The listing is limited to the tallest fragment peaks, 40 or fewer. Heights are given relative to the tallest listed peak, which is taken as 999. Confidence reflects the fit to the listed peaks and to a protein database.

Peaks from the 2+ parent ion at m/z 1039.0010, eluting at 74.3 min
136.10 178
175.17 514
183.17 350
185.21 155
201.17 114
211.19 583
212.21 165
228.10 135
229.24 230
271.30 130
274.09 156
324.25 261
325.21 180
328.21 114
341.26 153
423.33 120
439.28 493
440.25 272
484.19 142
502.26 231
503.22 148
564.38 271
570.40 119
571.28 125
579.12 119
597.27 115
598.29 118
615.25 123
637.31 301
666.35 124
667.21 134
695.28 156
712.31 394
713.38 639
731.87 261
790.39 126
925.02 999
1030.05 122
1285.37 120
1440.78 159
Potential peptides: {"LDVATDNFFQNPELYIR with a sodium ion in place of a proton (+21.982 Da) (unlocalised)": "tentative"}
Ions assigned: 175.17 = y1 +R; 564.38 = y4 +LYI; 790.39 = y6 +PE; 1440.78 = y11; 925.02 = y15^2; 229.24 = b2 +LD; 328.21 = b3 +V; 637.31 = b6 +ATD(na); 271.30 = y2-NH3; 211.19 = b2-H2O; 201.17 = a2; 1030.05 = precursor-H2O^2; 136.10 = Imm-Y

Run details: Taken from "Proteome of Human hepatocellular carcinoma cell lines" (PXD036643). Source species: Homo sapiens. Digestion protease: trypsin. The instrument in this experiment was Q Exactive HF; ions were fragmented by HCD. Expect fragment mass errors of up to 0.5 m/z.